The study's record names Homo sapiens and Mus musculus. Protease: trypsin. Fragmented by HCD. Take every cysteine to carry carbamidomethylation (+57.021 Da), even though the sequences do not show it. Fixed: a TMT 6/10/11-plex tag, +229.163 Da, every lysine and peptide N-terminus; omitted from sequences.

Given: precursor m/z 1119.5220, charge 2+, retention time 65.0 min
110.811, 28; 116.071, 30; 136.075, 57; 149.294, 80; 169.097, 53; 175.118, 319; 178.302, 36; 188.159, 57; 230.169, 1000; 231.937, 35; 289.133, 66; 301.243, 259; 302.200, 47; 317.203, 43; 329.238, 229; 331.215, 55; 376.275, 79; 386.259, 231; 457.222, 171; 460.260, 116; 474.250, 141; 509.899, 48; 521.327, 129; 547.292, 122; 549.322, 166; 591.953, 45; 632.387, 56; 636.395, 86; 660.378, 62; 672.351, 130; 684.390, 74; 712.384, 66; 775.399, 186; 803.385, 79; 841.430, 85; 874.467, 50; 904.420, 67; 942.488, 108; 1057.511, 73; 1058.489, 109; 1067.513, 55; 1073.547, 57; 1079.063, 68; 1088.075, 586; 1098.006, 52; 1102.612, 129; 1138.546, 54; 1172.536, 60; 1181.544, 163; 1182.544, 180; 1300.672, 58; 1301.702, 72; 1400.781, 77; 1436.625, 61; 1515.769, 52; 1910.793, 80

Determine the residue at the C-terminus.
Arginine (R).

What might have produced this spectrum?
VGYYETDNYTMPTPAMR
Confidence: 99%
Close rivals: none in contention

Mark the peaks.
136.075 (immonium Y) | 175.118 (y1) | 230.169 (whole tag) | 289.133 (y2-NH3) | 301.243 (a1) | 329.238 (b1) | 386.259 (b2) | 457.222 (y4-NH3) | 474.250 (y4) | 521.327 (a3) | 549.322 (b3) | 672.351 (y6) | 684.390 (a4) | 712.384 (b4) | 803.385 (y7) | 841.430 (b5) | 942.488 (b6) | 1057.511 (b7) | 1067.513 (y9) | 1181.544 (y10) | 1182.544 (y10 isotope)

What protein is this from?
Fatty-acid amide hydrolase 1 (Faah, O08914, Mus musculus), residues 327 to 343.

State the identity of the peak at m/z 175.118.
The ion y1 gives the peak at m/z 175.118; it corresponds to the last residue (R), charge 1+.

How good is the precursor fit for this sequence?
Theoretical m/z 1119.5241; mass error -1.8 ppm.